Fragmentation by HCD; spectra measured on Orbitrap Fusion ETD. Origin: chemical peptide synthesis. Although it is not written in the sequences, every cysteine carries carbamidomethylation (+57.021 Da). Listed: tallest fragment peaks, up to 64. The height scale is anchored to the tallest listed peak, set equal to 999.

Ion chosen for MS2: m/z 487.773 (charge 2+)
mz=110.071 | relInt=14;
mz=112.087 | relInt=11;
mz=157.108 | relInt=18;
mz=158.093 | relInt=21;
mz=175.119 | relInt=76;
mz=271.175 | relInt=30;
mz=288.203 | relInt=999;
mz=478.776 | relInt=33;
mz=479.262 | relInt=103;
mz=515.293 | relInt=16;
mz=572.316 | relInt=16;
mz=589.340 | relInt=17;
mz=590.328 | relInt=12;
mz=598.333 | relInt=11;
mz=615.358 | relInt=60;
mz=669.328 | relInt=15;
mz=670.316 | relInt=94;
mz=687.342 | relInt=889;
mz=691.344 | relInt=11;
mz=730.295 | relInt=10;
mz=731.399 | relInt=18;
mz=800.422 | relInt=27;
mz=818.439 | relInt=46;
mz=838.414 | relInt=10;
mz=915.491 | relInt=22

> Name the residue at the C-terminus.
R (arginine).

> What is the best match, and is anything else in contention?
RSSALGDLR (99%)

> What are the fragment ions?
112.087 R-NH3 immonium, 157.108 y1-H2O, 158.093 y1-NH3, 175.119 y1, 271.175 y2-NH3, 288.203 y2, 479.262 precursor-NH3^2, 515.293 b5, 572.316 b6, 669.328 b7-H2O, 670.316 b7-NH3, 687.342 b7, 731.399 y7, 800.422 b8, 818.439 y8